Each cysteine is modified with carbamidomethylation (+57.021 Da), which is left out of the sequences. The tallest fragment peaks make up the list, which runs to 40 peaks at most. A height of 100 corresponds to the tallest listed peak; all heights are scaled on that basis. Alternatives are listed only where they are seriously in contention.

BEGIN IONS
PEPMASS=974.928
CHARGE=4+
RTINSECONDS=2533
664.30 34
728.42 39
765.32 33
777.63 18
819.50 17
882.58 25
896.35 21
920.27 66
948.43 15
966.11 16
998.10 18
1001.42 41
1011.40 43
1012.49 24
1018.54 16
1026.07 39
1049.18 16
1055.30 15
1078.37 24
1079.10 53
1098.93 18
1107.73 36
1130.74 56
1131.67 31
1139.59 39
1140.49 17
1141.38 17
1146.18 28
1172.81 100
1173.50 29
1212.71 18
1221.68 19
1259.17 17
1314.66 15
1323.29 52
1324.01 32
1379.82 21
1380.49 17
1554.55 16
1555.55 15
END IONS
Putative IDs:
1. DGAQDTFGDAYDQAVEYGENLKEQLQDMTDSVTDK (90%)
PTMs: none; Elemental formula: C163H246N42O67S; Calculated mass: 3895.6854 Da; Share of listed intensity explained: 49%; Cleavages seen: 12 of 34; Precursor neutral mass: 3895.683 Da
Marked peaks: b21^2 (1130.74), b24^2 (1323.29), y9 (1011.40), y10 (1139.59), b14^2 (728.42), y18^2 (1026.07), y19^2 (1107.73), y6 (664.30), y7 (765.32), y9 M+1 (1012.49), b25^2 (1379.82), y8 (896.35), y21^2 (1221.68), y21-H2O^2 or y32-H2O^3 (1212.71), y10 M+1 (1140.49), y12 (1380.49), y14^2 (819.50), b23^2 (1259.17), b15 (1554.55), b15 M+1 (1555.55)

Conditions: Source organism: Eubacterium limosum. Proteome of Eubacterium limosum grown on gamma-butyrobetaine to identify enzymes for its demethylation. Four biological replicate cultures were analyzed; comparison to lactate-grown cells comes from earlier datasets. The enzyme used for digestion was trypsin. Acquisition was done on Orbitrap Fusion. Fragment tolerance: 0.5 m/z.